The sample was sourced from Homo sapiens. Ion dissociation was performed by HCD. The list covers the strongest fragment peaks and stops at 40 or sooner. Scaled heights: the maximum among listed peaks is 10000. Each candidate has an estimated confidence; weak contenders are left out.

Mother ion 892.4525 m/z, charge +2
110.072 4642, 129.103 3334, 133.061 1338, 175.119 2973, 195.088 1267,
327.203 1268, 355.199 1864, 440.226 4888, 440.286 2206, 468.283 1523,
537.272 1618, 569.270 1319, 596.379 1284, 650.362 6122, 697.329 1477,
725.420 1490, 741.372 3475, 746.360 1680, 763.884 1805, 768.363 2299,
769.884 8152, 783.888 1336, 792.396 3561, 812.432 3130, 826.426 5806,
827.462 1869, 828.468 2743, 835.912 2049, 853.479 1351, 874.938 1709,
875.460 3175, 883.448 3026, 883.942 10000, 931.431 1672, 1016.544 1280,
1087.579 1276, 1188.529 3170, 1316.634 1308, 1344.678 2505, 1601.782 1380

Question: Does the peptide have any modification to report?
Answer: No, there is none to report.

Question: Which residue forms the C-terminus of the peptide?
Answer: N, asparagine.

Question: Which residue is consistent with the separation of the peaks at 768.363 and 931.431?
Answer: A residue mass of 163.063, that of tyrosine (Y), matches the observed gap of 163.068.

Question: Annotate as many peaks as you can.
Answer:
883.94,parent-NH3^2+
769.88,b14^2+
826.43,b15^2+
440.23,y4
110.07,immonium H
792.40,y14^2+
741.37,b13^2+
1188.53,y10
883.45,parent-H2O^2+
1344.68,b12
768.36,y7
440.29,a5
835.91,y15^2+
355.20,b4
763.88,y13^2+
931.43,y8
468.28,b5
725.42,b7
697.33,y6
853.48,b8
133.06,y1
783.89,y14-NH3^2+
569.27,y5
1316.63,y11
596.38,b6
1016.54,b9
1087.58,b10
327.20,a4
195.09,int HG

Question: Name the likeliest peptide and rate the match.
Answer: LSGPLKEQYAQEHGLN (firm, 99%)

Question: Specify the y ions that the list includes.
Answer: y1, y4, y5, y6, y7, y8, y10, y11, y13, y14 and y15.

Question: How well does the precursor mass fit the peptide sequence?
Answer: The calculated value is m/z 892.4523, and the resulting error is +0.2 ppm.